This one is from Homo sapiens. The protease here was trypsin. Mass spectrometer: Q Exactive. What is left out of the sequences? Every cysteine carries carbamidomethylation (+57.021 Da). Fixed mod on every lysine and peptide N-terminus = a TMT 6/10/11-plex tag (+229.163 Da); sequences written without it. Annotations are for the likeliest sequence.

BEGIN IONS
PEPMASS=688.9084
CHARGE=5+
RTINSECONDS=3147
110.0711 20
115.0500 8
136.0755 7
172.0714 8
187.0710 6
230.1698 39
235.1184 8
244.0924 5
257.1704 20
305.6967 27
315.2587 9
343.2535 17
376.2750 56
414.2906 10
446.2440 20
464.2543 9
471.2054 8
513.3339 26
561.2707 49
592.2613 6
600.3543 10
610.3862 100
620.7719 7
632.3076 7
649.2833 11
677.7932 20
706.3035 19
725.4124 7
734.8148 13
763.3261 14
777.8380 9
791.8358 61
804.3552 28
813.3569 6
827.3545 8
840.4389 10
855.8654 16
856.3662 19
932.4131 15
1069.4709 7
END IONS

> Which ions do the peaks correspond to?
110.0711	immonium H
115.0500	int. GG
136.0755	immonium Y
172.0714	int. GGG
187.0710	int. N[Deamidated]A
230.1698	tag ion
235.1184	int. PH
244.0924	int. DQ
257.1704	y2(2+)
305.6967	y3(2+)
376.2750	y1
446.2440	b2
513.3339	y2
561.2707	b3
592.2613	b10(2+)
610.3862	y3
620.7719	b11(2+)
632.3076	b4
649.2833	b12(2+)
677.7932	b13(2+)
706.3035	b14(2+)
725.4124	y4
734.8148	b15(2+)
763.3261	b16(2+)
791.8358	b17(2+)
804.3552	b6
827.3545	b18(2+)
840.4389	y5
855.8654	b19(2+)
856.3662	b19(2+) iso1
932.4131	b7
1069.4709	b8

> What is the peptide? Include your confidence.
TDN[Deamidated]AGDQHGGGGGGGGGAGAAGGGGGGENYDDPHK (high, 99%)

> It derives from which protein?
Heterogeneous nuclear ribonucleoprotein L (HNRNPL, P14866), residues 63 to 97.